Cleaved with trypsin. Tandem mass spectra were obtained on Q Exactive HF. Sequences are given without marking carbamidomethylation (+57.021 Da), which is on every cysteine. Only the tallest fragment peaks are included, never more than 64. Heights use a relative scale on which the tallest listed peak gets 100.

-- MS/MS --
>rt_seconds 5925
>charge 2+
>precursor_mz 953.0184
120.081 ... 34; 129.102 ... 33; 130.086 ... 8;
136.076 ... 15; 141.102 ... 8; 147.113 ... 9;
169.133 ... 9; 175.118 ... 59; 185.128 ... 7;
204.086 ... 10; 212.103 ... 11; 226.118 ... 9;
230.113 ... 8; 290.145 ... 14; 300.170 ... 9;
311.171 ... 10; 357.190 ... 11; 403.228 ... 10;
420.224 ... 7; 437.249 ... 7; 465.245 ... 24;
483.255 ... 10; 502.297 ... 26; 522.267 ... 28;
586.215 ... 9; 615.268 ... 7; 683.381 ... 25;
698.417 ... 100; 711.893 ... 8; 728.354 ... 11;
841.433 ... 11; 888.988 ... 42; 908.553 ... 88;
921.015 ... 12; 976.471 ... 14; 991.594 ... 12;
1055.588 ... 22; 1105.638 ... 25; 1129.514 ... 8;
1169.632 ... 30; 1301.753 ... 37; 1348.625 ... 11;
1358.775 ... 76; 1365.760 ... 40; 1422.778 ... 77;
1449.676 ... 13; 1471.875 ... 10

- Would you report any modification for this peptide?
  Yes. Modification entry: oxidation on M11.

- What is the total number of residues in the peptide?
  Its length is 19 residues.

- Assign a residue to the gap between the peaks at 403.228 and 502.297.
  The interval measures 99.069 and matches valine (V), residue mass 99.068.

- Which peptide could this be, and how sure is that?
  AGPGSLGPVNM(+15.99)PIPVVIDR
Confidence in the match: 99%

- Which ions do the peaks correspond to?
  y1 at 175.118 | internal GPG at 212.103 | b3 at 226.118 | y2 at 290.145 | internal PVN at 311.171 | y3 at 403.228 | b6-H2O at 465.245 | b6 at 483.255 | y4 at 502.297 | b7-H2O at 522.267 | y12²⁺ at 683.381 | y6 at 698.417 | y13²⁺ at 711.893 | y17²⁺ at 888.988 | y8 at 908.553 | precursor-CH4SO²⁺ at 921.015 | y9-CH4SO at 991.594 | y9 at 1055.588 | y10-CH4SO at 1105.638 | y10 at 1169.632 | y12-CH4SO at 1301.753 | y13-CH4SO at 1358.775 | y12 at 1365.760 | y13 at 1422.778